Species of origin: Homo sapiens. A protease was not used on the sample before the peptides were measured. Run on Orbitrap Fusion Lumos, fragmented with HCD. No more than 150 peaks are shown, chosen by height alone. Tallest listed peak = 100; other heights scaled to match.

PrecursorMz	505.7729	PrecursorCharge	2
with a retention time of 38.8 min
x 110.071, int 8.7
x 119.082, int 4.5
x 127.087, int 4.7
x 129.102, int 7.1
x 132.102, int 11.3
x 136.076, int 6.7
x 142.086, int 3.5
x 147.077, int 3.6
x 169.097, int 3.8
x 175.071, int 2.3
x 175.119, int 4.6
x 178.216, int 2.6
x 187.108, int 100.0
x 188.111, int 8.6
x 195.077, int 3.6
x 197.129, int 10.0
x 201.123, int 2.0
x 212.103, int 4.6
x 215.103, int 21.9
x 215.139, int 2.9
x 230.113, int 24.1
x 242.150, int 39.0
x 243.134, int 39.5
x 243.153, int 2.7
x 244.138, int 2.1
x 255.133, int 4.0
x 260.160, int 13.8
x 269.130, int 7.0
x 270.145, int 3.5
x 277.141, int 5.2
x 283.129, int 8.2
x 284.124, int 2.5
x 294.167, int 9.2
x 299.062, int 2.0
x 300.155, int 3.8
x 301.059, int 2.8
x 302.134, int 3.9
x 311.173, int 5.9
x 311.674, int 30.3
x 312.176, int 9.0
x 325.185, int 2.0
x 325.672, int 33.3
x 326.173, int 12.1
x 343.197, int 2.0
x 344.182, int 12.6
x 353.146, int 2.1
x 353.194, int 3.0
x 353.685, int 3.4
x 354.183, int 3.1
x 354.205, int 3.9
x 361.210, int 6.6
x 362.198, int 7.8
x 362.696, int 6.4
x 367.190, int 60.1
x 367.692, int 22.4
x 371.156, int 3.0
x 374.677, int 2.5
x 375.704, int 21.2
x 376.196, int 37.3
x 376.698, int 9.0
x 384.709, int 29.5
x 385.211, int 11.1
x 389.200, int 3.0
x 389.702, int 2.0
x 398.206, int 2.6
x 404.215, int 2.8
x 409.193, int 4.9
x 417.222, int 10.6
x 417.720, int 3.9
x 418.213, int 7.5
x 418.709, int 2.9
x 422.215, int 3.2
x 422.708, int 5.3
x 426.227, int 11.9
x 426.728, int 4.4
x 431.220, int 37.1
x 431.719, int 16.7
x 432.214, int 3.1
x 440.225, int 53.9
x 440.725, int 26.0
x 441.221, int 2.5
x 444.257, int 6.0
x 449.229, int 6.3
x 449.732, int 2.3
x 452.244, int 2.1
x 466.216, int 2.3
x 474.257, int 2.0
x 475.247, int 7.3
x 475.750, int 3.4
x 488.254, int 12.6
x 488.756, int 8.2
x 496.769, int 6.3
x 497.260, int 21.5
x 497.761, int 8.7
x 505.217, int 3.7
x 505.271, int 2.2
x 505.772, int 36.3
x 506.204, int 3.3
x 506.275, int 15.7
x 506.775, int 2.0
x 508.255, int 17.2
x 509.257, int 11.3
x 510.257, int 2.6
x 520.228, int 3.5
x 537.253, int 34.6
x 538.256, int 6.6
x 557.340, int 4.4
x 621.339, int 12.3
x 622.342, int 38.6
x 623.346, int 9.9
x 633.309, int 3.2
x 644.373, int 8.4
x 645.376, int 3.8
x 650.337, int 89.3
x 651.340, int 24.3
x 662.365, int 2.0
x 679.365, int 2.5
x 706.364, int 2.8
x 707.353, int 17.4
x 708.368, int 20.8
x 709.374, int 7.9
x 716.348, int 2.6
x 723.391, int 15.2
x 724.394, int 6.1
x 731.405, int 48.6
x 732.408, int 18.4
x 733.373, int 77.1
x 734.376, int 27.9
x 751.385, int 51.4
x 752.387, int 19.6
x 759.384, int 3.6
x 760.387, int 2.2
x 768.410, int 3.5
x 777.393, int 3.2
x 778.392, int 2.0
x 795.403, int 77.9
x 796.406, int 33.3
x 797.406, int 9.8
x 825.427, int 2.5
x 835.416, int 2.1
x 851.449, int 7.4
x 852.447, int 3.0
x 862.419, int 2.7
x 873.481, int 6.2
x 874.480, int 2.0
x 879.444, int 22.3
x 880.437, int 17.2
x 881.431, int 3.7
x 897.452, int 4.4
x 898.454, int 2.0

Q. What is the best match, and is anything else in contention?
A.
1. HRDGALTQL (confidence 0.99)

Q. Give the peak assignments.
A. y1 132.10, y2 260.16, y3 361.21, y8 873.48, b2 294.17, b3 409.19, b4 466.22, b5 537.25, b5++ 269.13, b6 650.34, b6++ 325.67, b7 751.39, b7++ 376.20, b8 879.44, b8++ 440.23, y2-H2O 242.15, y2-NH3 243.13, y3-H2O 343.20, y3-NH3 344.18, b2-NH3 277.14, b5-NH3 520.23, b6-NH3 633.31, b7-H2O 733.37, b7-H2O++ 367.19, b8-NH3 862.42, b8-H2O++ 431.22, a5 509.26, a6 622.34, a7 723.39, a8 851.45, prec-H2O++ 496.77, prec-NH3++ 497.26, prec++ 505.77, int(LT-H2O) 197.13, int(TQ-H2O) 212.10, int(LT) 215.14, int(TQ) 230.11, immonium H 110.07, y2-H2O M+1 243.15, y2-NH3 M+1 244.14, b6++ M+1 326.17, b7-H2O++ M+1 367.69, b7++ M+1 376.70, b8-H2O++ M+1 431.72, b8++ M+1 440.73, prec-NH3++ M+1 497.76, prec++ M+1 506.28, prec++ M+2 506.78, a5 M+1 510.26, b5 M+1 538.26, a6 M+1 623.35, b6 M+1 651.34, a7 M+1 724.39, b7-H2O M+1 734.38, b7 M+1 752.39, a8 M+1 852.45, y8 M+1 874.48

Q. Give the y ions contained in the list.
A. y1, y2, y3 and y8.